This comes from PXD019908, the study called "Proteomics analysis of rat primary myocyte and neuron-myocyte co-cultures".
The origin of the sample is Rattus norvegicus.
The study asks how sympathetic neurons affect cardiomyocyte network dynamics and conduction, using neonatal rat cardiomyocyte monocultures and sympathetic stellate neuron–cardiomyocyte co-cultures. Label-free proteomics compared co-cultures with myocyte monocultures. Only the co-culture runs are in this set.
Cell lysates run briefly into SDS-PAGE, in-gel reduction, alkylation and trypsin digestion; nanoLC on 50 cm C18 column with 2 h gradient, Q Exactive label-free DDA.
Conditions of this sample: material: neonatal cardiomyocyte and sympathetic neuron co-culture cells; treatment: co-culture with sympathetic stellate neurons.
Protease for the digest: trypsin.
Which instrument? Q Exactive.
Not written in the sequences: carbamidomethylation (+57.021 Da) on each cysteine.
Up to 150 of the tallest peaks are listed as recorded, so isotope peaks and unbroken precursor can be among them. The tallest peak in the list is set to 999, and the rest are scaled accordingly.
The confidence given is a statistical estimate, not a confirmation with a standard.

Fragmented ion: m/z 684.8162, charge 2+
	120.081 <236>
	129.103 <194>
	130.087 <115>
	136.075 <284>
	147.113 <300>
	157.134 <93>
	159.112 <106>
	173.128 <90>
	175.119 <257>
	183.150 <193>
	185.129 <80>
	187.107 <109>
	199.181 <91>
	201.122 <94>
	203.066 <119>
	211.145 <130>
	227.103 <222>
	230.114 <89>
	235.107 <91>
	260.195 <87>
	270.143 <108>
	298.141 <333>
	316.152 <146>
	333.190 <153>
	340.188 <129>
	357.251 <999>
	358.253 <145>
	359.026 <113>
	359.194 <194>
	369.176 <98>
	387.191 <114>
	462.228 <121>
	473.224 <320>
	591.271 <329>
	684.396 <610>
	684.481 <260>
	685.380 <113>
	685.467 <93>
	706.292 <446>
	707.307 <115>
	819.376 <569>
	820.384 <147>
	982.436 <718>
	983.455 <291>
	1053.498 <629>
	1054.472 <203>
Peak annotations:
y1 +R	175.119
y3 +TG	333.190
y4 +E	462.228
y5 +E	591.271
y6 +D	706.292
y7 +L	819.376
y8 +Y	982.436
y9 +A	1053.498
b2 +N[Deamidated]S	203.066
b3 +I	316.152
b4 +A	387.191
b3-H2O	298.141
b4-H2O	369.176
a4	359.194
internal IA-CO	157.134
internal SI-CO	173.128
internal IA	185.129
internal SI	201.122
internal AY	235.107
immonium Y	136.075
y7 isotope	820.384
Top hit: N[Deamidated]SIAYLDEETGR
Assignment confidence: high
Mods: deamidation on N1
Elemental formula: C57H89N15O24
Monoisotopic mass: 1367.6205 Da
Error: -1.9 ppm
Explained intensity: 49%
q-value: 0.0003
Precursor neutral mass: 1367.618 Da
Order taken from the database: N1-S2, T10-G11